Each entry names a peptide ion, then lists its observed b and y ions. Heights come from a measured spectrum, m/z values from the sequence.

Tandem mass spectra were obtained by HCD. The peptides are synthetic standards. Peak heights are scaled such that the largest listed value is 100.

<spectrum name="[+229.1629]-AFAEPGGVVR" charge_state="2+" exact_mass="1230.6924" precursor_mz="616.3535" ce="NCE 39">
<mz>175.119 274.187 301.207 373.256 448.276 487.299 519.313 584.352 648.355 713.394 745.408 784.431 802.430 859.451 931.500 958.520</mz>
<intensity>97 7 64 2 35 4 34 100 71 5 2 10 4 20 15 6</intensity>
<annotation>"y1" "y2" "b1" "y3" "b2" "y5" "b3" "y6" "b4" "y7" "b5" "y8" "b6" "b7" "y9" "b8"</annotation>
</spectrum>

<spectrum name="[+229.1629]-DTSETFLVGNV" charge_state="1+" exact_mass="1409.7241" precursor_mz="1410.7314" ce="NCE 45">
<mz>345.197 446.245 533.277 662.319 763.367 910.436</mz>
<intensity>83 42 52 100 62 12</intensity>
<annotation>"b1" "b2" "b3" "b4" "b5" "b6"</annotation>
</spectrum>

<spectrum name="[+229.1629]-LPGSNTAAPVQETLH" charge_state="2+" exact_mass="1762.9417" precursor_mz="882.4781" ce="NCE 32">
<mz>156.077 269.161 343.254 370.208 440.307 497.328 499.251 584.361 627.310 698.403 711.355 726.378 799.451 823.431 870.488 894.468 941.525 965.505 1038.578 1137.646 1265.705 1267.628 1394.748 1421.702 1495.795 1608.879</mz>
<intensity>95 26 54 14 2 2 7 3 6 8 4 2 10 22 33 6 100 2 1 17 6 2 7 13 8 6</intensity>
<annotation>"y1" "y2" "b1" "y3" "b2" "b3" "y4" "b4" "y5" "b5" "y14++" "y6" "b6" "y7" "b7" "y8" "b8" "y9" "b9" "b10" "b11" "y12" "b12" "y14" "b13" "b14"</annotation>
</spectrum>

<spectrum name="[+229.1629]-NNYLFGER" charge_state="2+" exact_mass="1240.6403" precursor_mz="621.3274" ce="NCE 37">
<mz>175.119 304.162 344.213 361.183 458.256 508.251 621.319 734.403 784.399 881.472 898.442 938.493 1067.536</mz>
<intensity>20 1 4 3 13 4 100 16 3 6 4 4 6</intensity>
<annotation>"y1" "y2" "b1" "y3" "b2" "y4" "b3" "b4" "y6" "b5" "y7" "b6" "b7"</annotation>
</spectrum>

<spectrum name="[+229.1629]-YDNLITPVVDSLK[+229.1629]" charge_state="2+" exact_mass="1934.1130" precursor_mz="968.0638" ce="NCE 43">
<mz>376.276 393.234 489.360 508.260 576.392 622.303 691.419 735.387 790.487 848.472 889.556 949.519 986.608 1087.656 1145.640 1200.740</mz>
<intensity>72 26 19 100 63 95 17 68 11 29 2 12 19 6 2 2</intensity>
<annotation>"y1" "b1" "y2" "b2" "y3" "b3" "y4" "b4" "y5" "b5" "y6" "b6" "y7" "y8" "b8" "y9"</annotation>
</spectrum>

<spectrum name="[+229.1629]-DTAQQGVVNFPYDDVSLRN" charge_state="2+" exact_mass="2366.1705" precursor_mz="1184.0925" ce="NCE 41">
<mz>345.197 446.245 489.278 517.282 588.346 645.341 703.373 773.399 830.421 929.489 1028.557 1078.516 1142.600 1225.585</mz>
<intensity>100 68 43 64 77 66 44 41 74 41 10 13 13 9</intensity>
<annotation>"b1" "b2" "y4" "b3" "y5" "b4" "y6" "b5" "b6" "b7" "b8" "y9" "b9" "y10"</annotation>
</spectrum>

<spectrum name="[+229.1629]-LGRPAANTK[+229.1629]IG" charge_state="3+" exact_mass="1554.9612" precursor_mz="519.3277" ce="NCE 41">
<mz>189.123 278.692 327.218 343.254 362.737 398.256 400.276 455.277 500.803 505.801 546.381 556.377 578.854 607.364 647.429 684.430 761.472 795.504 832.509 903.546 909.547 1000.599 1010.594</mz>
<intensity>27 92 12 69 8 19 38 19 15 31 88 23 4 100 58 8 54 4 35 12 8 58 23</intensity>
<annotation>"y2" "b3++" "b4++" "b1" "b5++" "b6++" "b2" "b7++" "y8++" "b8++" "y3" "b3" "y9++" "y10++" "y4" "b9++" "y5" "b6" "y6" "y7" "b7" "y8" "b8"</annotation>
</spectrum>

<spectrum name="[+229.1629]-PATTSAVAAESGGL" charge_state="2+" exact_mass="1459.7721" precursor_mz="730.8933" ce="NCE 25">
<mz>132.102 189.123 246.145 333.177 398.260 462.219 499.308 533.257 604.294 687.387 758.425 857.493 928.530 999.567 1128.610 1215.642</mz>
<intensity>7 22 12 43 5 17 5 15 10 8 43 100 82 43 48 7</intensity>
<annotation>"y1" "y2" "y3" "y4" "b2" "y5" "b3" "y6" "y7" "b5" "b6" "b7" "b8" "b9" "b10" "b11"</annotation>
</spectrum>

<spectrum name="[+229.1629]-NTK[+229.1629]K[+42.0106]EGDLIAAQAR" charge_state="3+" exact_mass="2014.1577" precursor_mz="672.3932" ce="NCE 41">
<mz>175.119 246.156 344.213 374.215 401.763 445.261 486.816 516.289 551.337 579.848 629.373 637.361 693.903 742.457 750.445 785.959 836.483 857.484 914.505 921.030 1043.548 1213.654</mz>
<intensity>37 6 15 5 6 12 6 18 11 3 13 100 34 45 14 12 5 3 16 7 9 6</intensity>
<annotation>"y1" "y2" "b1" "y3" "b3++" "b2" "b4++" "y5" "b5++" "b6++" "y6" "b7++" "b8++" "y7" "b9++" "y12++" "y13++" "y8" "y9" "b13++" "y10" "y11"</annotation>
</spectrum>

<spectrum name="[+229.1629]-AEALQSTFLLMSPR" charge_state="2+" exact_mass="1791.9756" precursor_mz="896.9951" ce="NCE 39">
<mz>175.119 272.172 301.207 359.204 430.250 490.244 501.287 603.328 614.371 716.412 742.430 829.462 863.481 930.509 964.528 1051.560 1077.578 1179.619 1190.662 1292.703 1303.746 1363.740 1434.786 1492.783 1521.818 1618.871</mz>
<intensity>17 35 54 21 100 16 83 14 56 11 40 16 11 23 11 28 27 29 28 19 13 32 3 17 3 7</intensity>
<annotation>"y1" "y2" "b1" "y3" "b2" "y4" "b3" "y5" "b4" "y6" "b5" "b6" "y7" "b7" "y8" "y9" "b8" "y10" "b9" "y11" "b10" "y12" "b11" "y13" "b12" "b13"</annotation>
</spectrum>

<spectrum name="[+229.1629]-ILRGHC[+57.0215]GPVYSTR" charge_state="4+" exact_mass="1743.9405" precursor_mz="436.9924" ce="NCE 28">
<mz>175.119 263.635 276.167 322.855 341.862 361.695 363.199 374.213 403.764 407.236 483.779 512.290 526.262 560.816 610.350 625.330 691.882 722.383 779.405</mz>
<intensity>6 5 6 5 28 5 33 4 17 3 5 100 59 4 26 11 1 4 1</intensity>
<annotation>"y1" "y4++" "y2" "b6+++" "b7+++" "y6++" "y3" "b8+++" "b5++" "b9+++" "b6++" "b7++" "y4" "b8++" "b9++" "y5" "b10++" "y6" "y7"</annotation>
</spectrum>

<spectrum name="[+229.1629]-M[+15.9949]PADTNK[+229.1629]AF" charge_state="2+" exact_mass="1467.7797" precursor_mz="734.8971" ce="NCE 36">
<mz>377.206 546.798 594.381 616.839 652.358 660.322 708.424 809.472 924.499 995.536 1092.589</mz>
<intensity>24 4 10 3 5 6 16 58 15 10 100</intensity>
<annotation>"b1" "y8++" "y3" "b7++" "b8++" "b4" "y4" "y5" "y6" "y7" "y8"</annotation>
</spectrum>

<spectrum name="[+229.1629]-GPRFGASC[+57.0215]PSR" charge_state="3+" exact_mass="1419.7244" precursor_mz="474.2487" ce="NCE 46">
<mz>175.119 180.106 262.151 270.676 287.192 359.204 372.721 384.244 408.240 451.756 519.234 531.771 567.777 606.266 677.304 734.325 881.393 902.505</mz>
<intensity>100 3 9 18 67 47 8 2 14 19 16 7 3 29 12 40 31 4</intensity>
<annotation>"y1" "y3++" "y2" "b3++" "b1" "y3" "b5++" "b2" "b6++" "b7++" "y4" "b8++" "y10++" "y5" "y6" "y7" "y8" "b7"</annotation>
</spectrum>